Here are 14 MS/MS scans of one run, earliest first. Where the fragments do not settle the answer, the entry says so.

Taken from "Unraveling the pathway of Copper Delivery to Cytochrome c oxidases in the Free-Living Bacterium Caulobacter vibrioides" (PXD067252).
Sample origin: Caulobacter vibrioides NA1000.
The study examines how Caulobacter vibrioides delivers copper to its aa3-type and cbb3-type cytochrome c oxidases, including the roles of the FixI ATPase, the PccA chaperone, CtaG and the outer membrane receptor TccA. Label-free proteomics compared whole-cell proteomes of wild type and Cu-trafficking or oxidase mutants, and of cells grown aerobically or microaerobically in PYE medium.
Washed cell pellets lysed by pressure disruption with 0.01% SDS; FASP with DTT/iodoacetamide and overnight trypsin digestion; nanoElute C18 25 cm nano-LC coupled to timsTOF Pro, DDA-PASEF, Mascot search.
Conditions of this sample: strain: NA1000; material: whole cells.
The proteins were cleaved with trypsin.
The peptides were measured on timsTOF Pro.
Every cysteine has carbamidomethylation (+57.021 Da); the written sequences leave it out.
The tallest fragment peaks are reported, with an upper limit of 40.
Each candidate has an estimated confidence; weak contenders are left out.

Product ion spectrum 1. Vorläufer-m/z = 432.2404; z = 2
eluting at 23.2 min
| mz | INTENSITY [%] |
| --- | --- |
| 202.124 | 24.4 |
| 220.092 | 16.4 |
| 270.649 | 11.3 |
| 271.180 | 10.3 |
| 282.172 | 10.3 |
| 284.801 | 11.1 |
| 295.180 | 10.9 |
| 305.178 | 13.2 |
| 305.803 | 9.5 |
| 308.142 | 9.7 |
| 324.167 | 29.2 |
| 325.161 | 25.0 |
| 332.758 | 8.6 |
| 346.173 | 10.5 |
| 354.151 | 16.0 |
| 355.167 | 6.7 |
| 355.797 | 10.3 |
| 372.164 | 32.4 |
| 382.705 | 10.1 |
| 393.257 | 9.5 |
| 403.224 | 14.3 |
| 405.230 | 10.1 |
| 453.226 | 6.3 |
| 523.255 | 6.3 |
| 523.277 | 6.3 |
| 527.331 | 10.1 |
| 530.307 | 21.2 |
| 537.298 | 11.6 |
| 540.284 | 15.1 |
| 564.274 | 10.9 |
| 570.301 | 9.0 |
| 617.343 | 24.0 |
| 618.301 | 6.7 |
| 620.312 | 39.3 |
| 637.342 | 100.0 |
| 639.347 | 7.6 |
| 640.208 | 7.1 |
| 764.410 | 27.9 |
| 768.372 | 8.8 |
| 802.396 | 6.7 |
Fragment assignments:
mz,ion
393.257,y3
530.307,y4
617.343,y5
764.410,y6
382.705,y6++
570.301,b5
453.226,b4-H2O
Proposed sequence: VFSHVFK
Match probability: 99%
Modifications: none
Monoisotopic mass: 862.4701 Da
Error: -4.5 ppm
Source protein: VWA domain-containing protein (CCNA_02155, A0A0H3C952)
Residues: 61-67

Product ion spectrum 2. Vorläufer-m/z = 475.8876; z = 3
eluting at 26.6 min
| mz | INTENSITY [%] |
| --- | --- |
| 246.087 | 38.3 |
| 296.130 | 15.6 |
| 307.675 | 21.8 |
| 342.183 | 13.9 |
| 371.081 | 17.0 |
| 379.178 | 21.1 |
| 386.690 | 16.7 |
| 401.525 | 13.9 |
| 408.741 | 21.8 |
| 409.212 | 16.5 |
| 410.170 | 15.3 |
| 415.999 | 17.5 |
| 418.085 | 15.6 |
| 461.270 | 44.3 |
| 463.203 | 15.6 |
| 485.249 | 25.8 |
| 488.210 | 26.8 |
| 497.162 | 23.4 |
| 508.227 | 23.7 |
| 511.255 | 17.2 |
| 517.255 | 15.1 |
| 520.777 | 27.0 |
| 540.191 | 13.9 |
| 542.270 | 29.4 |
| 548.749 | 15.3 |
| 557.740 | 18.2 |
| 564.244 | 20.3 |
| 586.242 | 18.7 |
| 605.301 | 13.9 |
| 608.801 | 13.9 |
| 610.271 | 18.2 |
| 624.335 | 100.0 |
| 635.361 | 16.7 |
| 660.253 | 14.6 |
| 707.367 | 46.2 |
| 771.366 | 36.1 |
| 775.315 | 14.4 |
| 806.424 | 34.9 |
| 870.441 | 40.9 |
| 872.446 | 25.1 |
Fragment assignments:
mz,ion
461.270,y4
624.335,y5
771.366,y6
870.441,y7
517.255,y8++
707.367,y6-CH4SO
Proposed sequence: FMNYVM[+15.9949]YEGKK
Match probability: 99%
Modifications: oxidation on M6
Monoisotopic mass: 1424.6468 Da
Error: -4.1 ppm
Source protein: Small ribosomal subunit protein uS7 (rpsG, B8H415)
Residues: 26-36

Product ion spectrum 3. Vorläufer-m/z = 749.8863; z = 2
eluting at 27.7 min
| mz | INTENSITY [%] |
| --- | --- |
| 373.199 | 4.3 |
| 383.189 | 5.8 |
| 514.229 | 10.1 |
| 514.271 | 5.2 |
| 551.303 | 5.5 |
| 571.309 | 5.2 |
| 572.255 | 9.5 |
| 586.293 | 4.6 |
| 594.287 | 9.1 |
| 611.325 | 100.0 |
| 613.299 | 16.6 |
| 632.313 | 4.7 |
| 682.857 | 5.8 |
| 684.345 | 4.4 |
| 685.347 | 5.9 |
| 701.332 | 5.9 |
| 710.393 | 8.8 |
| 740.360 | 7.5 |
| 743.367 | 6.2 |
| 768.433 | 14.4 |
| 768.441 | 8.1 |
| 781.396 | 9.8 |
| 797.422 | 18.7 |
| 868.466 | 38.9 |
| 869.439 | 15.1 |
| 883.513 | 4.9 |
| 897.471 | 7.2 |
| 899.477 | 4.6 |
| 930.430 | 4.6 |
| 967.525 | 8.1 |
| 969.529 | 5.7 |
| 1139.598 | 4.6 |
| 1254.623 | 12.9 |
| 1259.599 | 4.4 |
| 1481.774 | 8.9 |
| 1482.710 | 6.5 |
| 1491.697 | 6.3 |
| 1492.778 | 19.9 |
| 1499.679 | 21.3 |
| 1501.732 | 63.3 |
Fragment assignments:
mz,ion
514.271,y5
611.325,y6
710.393,y7
797.422,y8
868.466,y9
967.525,y10
1254.623,y13
514.229,b5-H2O
613.299,b6-H2O
684.345,b7-H2O
Proposed sequence: IMEGTVASVPPQGGR
Match probability: 99%
Modifications: none
Monoisotopic mass: 1497.7610 Da
Error: -1.9 ppm
Source protein: ATP-dependent Clp protease ATP-binding subunit ClpX (clpX, B8GX14)
Residues: 213-227

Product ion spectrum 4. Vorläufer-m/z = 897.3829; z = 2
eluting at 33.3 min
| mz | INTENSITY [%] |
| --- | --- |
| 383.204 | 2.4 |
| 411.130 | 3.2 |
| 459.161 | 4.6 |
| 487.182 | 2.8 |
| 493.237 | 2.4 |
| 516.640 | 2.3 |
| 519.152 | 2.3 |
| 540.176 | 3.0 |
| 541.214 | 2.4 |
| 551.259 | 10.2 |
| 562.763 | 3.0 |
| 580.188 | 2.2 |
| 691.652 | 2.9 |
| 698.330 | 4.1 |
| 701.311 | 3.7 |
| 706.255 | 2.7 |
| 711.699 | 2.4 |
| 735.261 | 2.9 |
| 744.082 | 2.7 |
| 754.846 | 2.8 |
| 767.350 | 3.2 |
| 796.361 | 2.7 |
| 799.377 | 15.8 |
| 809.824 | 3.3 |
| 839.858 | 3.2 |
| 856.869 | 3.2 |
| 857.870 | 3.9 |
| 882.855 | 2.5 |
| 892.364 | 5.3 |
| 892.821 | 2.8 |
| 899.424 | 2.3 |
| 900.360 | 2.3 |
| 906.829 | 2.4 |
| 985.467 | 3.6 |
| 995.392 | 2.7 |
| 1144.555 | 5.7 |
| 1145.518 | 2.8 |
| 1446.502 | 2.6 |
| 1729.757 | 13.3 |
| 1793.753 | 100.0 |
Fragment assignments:
mz,ion
551.259,y4
698.330,y5
799.377,y6
985.467,y8
493.237,y8++
580.188,b6
995.392,b11
701.311,y13-NH3++
1793.753,p
Proposed sequence: M[+15.9949]GGNM[+15.9949]GATGSVTFNFDR
Match probability: 90%
Modifications: oxidation on M1 and oxidation on M5
Monoisotopic mass: 1792.7509 Da
Error: +0.2 ppm
Source protein: Probable transcriptional regulatory protein CCNA_03352 (CCNA_03352, B8H462)
Residues: 119-135

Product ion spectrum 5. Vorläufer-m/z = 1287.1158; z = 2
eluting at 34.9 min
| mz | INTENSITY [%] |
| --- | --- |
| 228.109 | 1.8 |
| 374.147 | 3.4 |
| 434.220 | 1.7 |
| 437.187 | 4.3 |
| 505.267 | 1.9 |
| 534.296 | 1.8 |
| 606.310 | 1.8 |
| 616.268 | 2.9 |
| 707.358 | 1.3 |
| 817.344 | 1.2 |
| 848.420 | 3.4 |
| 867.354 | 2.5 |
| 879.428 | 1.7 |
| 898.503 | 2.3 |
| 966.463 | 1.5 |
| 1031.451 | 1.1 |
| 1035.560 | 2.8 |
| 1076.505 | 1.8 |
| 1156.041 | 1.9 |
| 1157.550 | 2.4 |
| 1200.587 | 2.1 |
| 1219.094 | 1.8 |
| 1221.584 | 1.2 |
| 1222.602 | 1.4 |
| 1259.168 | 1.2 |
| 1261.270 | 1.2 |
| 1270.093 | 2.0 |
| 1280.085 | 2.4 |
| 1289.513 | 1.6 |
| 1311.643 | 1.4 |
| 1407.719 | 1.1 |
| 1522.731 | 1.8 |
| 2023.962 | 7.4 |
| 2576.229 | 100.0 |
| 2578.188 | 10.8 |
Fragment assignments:
mz,ion
505.267,y4
606.310,y5
707.358,y6
879.428,y8
966.463,y9
1221.584,y12
1407.719,y14
2023.962,y20
437.187,b3
848.420,b7
Proposed sequence: WSYLGIQCGTSVPASSATTTKDDK
Match probability: 90%
Modifications: only the fixed ones
Monoisotopic mass: 2572.2115 Da
Error: +2.1 ppm
Source protein: Lipoprotein (CCNA_03313, A0A0H3CC11)
Residues: 108-131

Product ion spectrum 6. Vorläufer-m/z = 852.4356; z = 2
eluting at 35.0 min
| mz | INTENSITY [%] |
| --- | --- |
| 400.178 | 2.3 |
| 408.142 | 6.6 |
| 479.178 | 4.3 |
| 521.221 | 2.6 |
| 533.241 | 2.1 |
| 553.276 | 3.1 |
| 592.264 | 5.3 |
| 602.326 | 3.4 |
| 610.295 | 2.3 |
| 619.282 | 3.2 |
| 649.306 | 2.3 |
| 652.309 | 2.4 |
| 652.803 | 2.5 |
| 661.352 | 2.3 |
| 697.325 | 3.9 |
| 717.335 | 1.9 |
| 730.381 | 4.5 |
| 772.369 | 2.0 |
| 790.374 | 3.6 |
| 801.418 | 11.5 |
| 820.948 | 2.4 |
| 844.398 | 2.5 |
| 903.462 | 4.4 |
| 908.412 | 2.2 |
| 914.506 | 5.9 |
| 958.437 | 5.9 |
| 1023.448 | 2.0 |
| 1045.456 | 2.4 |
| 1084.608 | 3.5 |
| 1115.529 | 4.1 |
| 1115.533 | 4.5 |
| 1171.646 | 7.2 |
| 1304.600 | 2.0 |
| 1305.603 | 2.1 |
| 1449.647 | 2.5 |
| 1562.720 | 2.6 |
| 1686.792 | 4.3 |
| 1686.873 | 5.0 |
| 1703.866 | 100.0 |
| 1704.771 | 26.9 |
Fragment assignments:
mz,ion
602.326,y5
730.381,y6
801.418,y7
914.506,y8
1084.608,y10
1171.646,y11
533.241,b6
790.374,b9
903.462,b10
772.369,b9-H2O
1703.866,p
Proposed sequence: VSGAAM[+15.9949]SGLLAQELQGR
Match probability: 90%
Modifications: oxidation on M6
Monoisotopic mass: 1702.8672 Da
Error: -6.2 ppm
Source protein: Methyltransferase (CCNA_01246, A0A0H3C7H4)
Residues: 255-271

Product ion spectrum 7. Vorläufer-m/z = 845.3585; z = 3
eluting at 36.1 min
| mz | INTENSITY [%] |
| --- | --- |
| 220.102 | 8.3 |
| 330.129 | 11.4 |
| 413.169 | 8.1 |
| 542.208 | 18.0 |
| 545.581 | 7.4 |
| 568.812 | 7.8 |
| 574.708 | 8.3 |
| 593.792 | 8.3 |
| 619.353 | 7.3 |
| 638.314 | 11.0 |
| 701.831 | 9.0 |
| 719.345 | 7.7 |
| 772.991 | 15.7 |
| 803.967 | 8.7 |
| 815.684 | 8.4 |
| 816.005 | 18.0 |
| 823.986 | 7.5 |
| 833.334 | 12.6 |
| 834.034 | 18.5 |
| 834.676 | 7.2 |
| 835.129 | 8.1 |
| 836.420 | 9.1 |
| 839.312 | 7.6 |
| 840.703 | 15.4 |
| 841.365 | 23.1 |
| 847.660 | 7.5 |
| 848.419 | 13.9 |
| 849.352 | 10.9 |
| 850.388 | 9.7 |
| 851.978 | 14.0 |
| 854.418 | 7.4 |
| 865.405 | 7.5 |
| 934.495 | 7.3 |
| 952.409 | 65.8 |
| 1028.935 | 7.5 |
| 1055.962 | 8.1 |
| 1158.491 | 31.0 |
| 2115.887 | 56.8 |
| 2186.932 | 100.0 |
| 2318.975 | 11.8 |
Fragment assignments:
mz,ion
719.345,b14++
850.388,b16++
952.409,b18++
2115.887,b20
2186.932,b21
1158.491,b22++
330.129,y3-H2O
841.365,b16-H2O++
413.169,int(PDAE)
542.208,int(PDAEE)
Proposed sequence: STTGEVVHVDAGFHMMGM[+15.9949]PDAEEA
Match probability: 75%
Also possible: STTGEVVHVDAGFHM[+15.9949]MGMPDAEEA [5%]; STTGEVVHVDAGFHMM[+15.9949]GMPDAEEA [5%]
Source protein: Enoyl-[acyl-carrier-protein] reductase [NADH] (fabI, A0A0H3CEH0)
Residues: 248-271

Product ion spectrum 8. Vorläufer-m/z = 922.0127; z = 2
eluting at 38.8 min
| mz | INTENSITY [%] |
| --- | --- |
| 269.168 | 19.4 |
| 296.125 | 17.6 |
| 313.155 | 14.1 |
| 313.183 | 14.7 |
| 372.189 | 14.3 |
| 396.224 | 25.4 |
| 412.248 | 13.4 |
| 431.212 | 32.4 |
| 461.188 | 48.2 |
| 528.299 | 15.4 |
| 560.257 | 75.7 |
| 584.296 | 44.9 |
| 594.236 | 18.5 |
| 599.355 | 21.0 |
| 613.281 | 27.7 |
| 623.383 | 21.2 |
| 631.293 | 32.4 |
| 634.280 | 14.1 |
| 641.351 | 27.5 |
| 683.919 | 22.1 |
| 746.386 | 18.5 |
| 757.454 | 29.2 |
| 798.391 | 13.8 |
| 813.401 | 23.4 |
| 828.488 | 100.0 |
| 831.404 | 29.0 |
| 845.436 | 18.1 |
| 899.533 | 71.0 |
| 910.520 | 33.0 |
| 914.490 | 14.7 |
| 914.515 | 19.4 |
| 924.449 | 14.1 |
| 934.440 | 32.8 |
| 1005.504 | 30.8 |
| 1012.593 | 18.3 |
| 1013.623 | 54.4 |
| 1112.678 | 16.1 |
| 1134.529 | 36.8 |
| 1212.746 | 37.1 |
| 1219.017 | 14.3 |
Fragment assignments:
mz,ion
757.454,y7
828.488,y8
899.533,y9
1212.746,y12
461.188,b4
560.257,b5
631.293,b6
831.404,b8
613.281,b6-H2O
813.401,b8-H2O
431.212,int(TTEV)
Proposed sequence: ETTEVATVLAANQGVVLK
Match probability: 90%
Modifications: none
Monoisotopic mass: 1842.0098 Da
Error: +0.5 ppm
Source protein: DUF4139 domain-containing protein (CCNA_01090, A0A0H3C8L8)
Residues: 112-129

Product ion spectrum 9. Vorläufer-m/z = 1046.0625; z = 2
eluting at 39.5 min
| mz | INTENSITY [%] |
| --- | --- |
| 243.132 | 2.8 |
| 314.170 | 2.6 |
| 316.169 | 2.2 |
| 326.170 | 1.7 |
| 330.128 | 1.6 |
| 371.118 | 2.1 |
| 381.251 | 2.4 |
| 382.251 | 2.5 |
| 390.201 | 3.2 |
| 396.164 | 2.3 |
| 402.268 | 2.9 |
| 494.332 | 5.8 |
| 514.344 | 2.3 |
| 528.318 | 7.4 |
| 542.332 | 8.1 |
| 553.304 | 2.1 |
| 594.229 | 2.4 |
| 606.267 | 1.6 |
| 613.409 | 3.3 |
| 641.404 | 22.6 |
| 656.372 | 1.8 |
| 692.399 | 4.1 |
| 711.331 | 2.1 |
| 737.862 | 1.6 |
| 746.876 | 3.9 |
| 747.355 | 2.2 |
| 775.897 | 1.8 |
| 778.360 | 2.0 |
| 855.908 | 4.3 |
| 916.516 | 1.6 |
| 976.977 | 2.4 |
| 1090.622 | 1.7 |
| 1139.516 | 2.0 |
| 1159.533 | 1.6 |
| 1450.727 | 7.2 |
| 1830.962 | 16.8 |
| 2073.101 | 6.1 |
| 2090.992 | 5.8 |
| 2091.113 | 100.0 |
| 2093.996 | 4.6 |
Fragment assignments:
mz,ion
390.201,y3
1139.516,y10
1450.727,y13
542.332,b5
641.404,b6
1830.962,b17
613.409,a6
2091.113,p
381.251,int(PALV)
Proposed sequence: IFPALVPITPEHASVEENK
Match probability: 90%
Modifications: none
Monoisotopic mass: 2090.1048 Da
Error: +2.7 ppm
Source protein: Haloalkane dehalogenase (dhmA, B8H3S9)
Residues: 210-228

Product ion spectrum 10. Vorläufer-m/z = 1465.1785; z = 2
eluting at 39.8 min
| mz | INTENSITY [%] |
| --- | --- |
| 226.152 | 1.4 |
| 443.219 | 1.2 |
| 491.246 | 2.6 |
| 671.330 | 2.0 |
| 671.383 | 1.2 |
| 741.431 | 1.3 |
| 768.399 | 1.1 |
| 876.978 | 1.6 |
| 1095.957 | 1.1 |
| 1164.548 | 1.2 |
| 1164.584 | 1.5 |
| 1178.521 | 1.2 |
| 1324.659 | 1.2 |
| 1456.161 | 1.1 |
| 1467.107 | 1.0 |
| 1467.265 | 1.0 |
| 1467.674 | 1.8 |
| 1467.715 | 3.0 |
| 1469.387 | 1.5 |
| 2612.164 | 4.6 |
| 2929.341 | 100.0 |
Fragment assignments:
mz,ion
491.246,y5
1164.548,y11
2612.164,y25
741.431,b8
1456.161,p-H2O++
2929.341,p
Proposed sequence: FVAPGVVACPM[+15.9949]GYGLDDPNADIYGDTAK
Match probability: 60%

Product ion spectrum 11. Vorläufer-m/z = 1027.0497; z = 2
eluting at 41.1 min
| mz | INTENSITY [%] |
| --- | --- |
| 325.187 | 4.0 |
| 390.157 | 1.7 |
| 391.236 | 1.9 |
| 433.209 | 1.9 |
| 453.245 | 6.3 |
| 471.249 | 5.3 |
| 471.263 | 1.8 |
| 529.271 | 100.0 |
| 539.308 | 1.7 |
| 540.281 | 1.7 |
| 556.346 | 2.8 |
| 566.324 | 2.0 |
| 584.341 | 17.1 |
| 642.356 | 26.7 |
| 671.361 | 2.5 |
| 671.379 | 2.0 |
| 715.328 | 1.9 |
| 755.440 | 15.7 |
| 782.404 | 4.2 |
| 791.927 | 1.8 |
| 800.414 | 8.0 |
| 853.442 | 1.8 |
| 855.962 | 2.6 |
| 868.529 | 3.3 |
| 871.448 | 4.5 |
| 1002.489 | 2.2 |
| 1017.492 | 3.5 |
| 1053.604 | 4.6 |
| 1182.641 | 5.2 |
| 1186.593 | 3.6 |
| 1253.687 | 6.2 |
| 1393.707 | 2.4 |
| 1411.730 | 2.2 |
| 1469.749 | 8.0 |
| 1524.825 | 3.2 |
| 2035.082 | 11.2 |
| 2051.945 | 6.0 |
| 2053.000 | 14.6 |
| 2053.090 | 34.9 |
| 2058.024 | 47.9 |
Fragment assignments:
mz,ion
529.271,y5
642.356,y6
755.440,y7
868.529,y8
1053.604,y10
1182.641,y11
1253.687,y12
1469.749,y14
791.927,y15++
855.962,y17++
471.263,b6
584.341,b7
671.379,b8
800.414,b9
871.448,b10
1411.730,b15
1524.825,b16
325.187,b4-H2O
453.245,b6-H2O
566.324,b7-H2O
782.404,b9-H2O
853.442,b10-H2O
1393.707,b15-H2O
556.346,a7
2053.090,p
Proposed sequence: ALSAAGLSEAEGQLLLPEGAR
Match probability: 99%
Modifications: none
Monoisotopic mass: 2052.0851 Da
Error: -0.1 ppm
Source protein: Ubiquinone biosynthesis protein COQ9 (CCNA_03405, A0A0H3CD66)
Residues: 48-68

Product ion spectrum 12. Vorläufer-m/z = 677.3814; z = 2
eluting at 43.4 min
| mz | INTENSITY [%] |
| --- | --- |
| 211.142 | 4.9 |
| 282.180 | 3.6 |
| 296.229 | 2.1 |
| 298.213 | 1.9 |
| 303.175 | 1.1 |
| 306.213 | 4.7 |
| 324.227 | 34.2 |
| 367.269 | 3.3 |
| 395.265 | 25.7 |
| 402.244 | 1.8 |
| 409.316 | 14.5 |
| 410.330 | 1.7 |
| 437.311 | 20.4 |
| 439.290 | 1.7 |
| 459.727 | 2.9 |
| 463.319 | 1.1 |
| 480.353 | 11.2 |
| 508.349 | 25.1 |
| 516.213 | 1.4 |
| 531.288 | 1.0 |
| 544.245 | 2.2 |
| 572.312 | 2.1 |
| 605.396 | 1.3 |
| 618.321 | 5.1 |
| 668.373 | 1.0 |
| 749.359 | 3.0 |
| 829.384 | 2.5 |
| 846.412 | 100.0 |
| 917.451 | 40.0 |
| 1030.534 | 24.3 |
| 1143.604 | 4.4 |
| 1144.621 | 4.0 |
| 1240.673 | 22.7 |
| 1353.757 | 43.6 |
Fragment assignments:
mz,ion
846.412,y8
917.451,y9
1030.534,y10
572.312,y11++
211.142,b2
324.227,b3
437.311,b4
508.349,b5
829.384,y8-NH3
296.229,a3
409.316,a4
480.353,a5
668.373,p-H2O++
1353.757,p
298.213,int(LIA)
Proposed sequence: PILIAGSGQPCIK
Match probability: 90%
Modifications: only the fixed ones
Monoisotopic mass: 1352.7486 Da
Error: -0.3 ppm

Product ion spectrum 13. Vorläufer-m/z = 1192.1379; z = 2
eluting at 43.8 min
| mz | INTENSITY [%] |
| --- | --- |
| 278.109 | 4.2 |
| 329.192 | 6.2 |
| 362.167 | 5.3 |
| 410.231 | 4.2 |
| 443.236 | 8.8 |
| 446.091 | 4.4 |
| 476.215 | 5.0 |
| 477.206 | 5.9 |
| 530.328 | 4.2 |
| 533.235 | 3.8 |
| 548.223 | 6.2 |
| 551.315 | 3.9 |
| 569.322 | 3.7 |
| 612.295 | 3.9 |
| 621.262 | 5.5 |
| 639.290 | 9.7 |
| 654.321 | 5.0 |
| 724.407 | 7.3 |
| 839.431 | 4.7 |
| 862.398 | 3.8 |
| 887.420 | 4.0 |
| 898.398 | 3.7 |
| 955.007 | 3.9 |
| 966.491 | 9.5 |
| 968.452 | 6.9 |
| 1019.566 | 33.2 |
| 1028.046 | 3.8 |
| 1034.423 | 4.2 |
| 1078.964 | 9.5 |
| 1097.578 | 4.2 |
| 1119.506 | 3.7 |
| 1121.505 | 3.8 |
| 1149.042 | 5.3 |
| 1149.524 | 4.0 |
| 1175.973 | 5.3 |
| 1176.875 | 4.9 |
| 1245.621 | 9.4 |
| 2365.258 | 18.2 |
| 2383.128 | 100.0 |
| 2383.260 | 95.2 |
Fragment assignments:
mz,ion
329.192,y3
443.236,y4
724.407,y7
1019.566,y10
955.007,y18++
966.491,b8
2383.260,p
Proposed sequence: LTPYNTYLIDGLPPTPIANPGR
Match probability: 90%
Modifications: none
Monoisotopic mass: 2382.2583 Da
Error: +1.2 ppm
Source protein: Endolytic murein transglycosylase (mltG, A0A0H3C7B6)
Residues: 281-302

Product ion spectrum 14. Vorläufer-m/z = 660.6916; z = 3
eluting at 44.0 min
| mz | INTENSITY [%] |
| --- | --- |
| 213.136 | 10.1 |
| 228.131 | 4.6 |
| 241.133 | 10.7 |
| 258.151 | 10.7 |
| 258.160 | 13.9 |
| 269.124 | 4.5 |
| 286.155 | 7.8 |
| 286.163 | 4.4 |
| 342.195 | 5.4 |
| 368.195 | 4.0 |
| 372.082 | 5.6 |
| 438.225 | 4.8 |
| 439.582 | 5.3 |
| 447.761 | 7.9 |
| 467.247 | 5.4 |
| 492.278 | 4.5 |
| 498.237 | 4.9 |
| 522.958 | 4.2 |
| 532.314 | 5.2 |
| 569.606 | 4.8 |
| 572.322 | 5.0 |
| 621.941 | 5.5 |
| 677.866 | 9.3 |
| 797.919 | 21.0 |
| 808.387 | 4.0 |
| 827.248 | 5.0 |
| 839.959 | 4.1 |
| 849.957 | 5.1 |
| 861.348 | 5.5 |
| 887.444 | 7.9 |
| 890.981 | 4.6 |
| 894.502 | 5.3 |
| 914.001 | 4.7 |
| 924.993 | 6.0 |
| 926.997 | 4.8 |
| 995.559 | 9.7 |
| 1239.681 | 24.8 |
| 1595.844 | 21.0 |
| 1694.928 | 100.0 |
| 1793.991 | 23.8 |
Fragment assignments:
mz,ion
894.502,y7
447.761,y7++
995.559,y8
1239.681,y10
1595.844,y13
1694.928,y14
1793.991,y15
286.155,b2
258.160,a2
Proposed sequence: WVVELNPFTHQVELLR
Match probability: 90%
Modifications: none
Monoisotopic mass: 1979.0629 Da
Error: -5.0 ppm
Source protein: ABC-type polysaccharide/polyol phosphate export system, permease component (CCNA_00671, A0A0H3C603)
Residues: 206-221